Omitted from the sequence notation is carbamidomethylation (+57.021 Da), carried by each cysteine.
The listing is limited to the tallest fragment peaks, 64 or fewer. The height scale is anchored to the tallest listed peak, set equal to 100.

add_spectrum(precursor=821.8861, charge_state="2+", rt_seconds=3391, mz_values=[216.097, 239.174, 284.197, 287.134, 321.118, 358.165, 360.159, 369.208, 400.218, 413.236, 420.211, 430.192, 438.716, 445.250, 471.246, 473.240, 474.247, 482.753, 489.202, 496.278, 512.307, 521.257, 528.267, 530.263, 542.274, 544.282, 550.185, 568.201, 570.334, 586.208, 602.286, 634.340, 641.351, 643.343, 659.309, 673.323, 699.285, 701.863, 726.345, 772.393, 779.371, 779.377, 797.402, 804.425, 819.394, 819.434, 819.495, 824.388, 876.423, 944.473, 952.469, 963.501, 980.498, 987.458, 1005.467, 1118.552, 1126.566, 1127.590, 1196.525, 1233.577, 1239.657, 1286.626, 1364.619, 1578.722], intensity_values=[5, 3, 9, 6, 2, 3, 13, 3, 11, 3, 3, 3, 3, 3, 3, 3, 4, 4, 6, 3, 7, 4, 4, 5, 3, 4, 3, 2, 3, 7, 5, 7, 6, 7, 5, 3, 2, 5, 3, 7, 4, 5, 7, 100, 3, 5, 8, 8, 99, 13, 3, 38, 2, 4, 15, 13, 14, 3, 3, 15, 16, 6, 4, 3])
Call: [+42.0106]-EGQNDIFYITGESK
Confidence: low, 40%
Next best: another sequence or form [low, 60%]
Neutral mass: 1641.758 Da
Interpreted peaks: y(4) (420.21) | y(5) (521.26) | b(5)-H2O (568.20) | b(5) (586.21) | y(6) (634.34) | y(7) (797.40) | y(8) (944.47) | y(11) (1286.63)

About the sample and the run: The sample material stems from Arabidopsis thaliana. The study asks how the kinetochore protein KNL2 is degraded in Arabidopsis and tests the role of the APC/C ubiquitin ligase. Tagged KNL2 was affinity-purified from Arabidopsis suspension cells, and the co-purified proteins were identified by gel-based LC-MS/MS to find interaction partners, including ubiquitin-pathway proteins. Recorded for this sample: extract: IgG bead affinity purification, in-gel tryptic digest. The proteins underwent trypsin digestion. The mass spectrometer used for acquisition was maXis.